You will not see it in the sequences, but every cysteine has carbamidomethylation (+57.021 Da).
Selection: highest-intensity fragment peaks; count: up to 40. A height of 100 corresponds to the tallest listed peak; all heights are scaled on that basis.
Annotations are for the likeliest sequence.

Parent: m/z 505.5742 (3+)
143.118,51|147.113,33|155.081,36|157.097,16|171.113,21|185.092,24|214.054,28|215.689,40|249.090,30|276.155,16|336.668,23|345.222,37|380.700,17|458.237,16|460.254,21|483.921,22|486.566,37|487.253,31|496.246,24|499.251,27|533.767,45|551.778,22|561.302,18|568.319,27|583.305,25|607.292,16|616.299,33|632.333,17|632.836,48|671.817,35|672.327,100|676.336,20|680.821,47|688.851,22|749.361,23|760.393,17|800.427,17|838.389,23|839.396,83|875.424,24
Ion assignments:
147.113 y1
276.155 y2
561.302 y4
632.333 y5
760.393 y6
380.700 y6^2+
875.424 y7
551.778 y9^2+
616.299 y10^2+
680.821 y11^2+
486.566 y12^3+
155.081 b2
607.292 y10-H2O^2+
671.817 y11-H2O^2+
Candidate peptides:
- GPEENLDQAREEK (confidence 0.99)
Mods: none; Formula: C61H99N19O26; Monoisotopic mass: 1513.7009 Da; Precursor mass error: -0.1 ppm; Intensity explained: 30%; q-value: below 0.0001; Protein match: Alpha-adducin (ADD1, A0A3Q1MTX3); Position in protein: 616-628; Protein's organism: Bos taurus; Precursor neutral mass: 1513.701 Da; Residues whose order the peaks leave open: N5-L6, R10-E11
Probably co-isolated: TM[Oxidation]VVHEKPDDLGR (3+, m/z 504.92): b2 249.090, y3 345.222, y4 460.254, y6 672.327, y7 800.427

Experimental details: Biological source: Bos taurus. Sample conditions: material: testes parenchyma. The protease here was trypsin. Precursors were fragmented using HCD; instrument: Q Exactive.